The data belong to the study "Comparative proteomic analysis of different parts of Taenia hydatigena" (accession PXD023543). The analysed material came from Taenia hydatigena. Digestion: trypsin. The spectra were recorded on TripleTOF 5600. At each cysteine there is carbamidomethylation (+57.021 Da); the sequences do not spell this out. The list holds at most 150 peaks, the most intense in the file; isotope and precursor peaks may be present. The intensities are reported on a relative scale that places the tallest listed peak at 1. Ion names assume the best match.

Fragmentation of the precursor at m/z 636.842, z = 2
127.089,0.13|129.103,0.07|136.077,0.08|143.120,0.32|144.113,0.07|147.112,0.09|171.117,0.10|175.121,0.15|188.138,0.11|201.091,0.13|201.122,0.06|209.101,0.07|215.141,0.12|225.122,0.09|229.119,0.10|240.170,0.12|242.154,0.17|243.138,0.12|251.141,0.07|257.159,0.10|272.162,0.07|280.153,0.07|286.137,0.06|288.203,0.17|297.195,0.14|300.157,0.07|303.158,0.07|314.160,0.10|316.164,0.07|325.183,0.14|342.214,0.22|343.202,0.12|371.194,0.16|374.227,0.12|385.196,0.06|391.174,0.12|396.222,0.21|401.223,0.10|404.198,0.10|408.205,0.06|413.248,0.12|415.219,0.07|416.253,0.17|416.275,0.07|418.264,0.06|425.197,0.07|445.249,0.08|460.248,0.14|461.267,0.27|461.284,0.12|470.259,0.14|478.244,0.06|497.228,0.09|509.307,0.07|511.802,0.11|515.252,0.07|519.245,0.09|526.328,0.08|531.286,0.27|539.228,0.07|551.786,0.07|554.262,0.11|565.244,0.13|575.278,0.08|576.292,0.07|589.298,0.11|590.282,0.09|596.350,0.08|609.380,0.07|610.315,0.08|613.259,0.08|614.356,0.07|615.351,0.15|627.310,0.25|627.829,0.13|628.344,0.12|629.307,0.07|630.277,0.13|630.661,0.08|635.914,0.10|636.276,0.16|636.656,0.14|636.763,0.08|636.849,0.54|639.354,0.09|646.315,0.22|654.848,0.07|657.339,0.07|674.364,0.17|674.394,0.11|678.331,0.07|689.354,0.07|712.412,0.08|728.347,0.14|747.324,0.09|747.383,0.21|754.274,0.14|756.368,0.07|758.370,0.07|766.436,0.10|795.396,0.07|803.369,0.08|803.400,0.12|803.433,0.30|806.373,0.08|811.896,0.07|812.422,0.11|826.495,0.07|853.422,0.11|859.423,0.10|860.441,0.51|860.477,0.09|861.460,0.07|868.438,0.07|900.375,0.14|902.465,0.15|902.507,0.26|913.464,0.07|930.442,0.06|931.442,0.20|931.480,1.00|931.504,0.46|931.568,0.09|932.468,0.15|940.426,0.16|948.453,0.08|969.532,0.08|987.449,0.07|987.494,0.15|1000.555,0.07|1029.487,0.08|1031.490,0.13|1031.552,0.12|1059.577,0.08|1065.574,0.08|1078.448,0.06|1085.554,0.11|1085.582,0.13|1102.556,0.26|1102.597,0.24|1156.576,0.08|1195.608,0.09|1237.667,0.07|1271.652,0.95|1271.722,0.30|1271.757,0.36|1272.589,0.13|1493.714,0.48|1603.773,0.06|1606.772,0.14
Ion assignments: 147.112 is y1 +K, 461.267 is y4 +SNL, 674.394 is y6 +NV, 803.433 is y7 +E, 902.507 is y8 +V, 1031.552 is y9 +E, 1102.556 is y10 +A, 551.786 is y10++, 171.117 is b2 +GI, 242.154 is b3 +A, 371.194 is b4 +E, 470.259 is b5 +V, 812.422 is b8 +ENV, 129.103 is y1-H2O, 1085.554 is y10-NH3, 795.396 is b8-NH3, 143.120 is a2, 343.202 is a4, 627.829 is precursor-H2O++, 628.344 is precursor-NH3++, 636.849 is precursor++
Putative peptide: GIAEVENVSNLK
P(correct): 99%
Other candidates: none found
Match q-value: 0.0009
Protein: Alpha-1,4 glucan phosphorylase (TcWFU_007760, A0ABR4QE80)
Location: 18-29
Observed mass: 1271.669 Da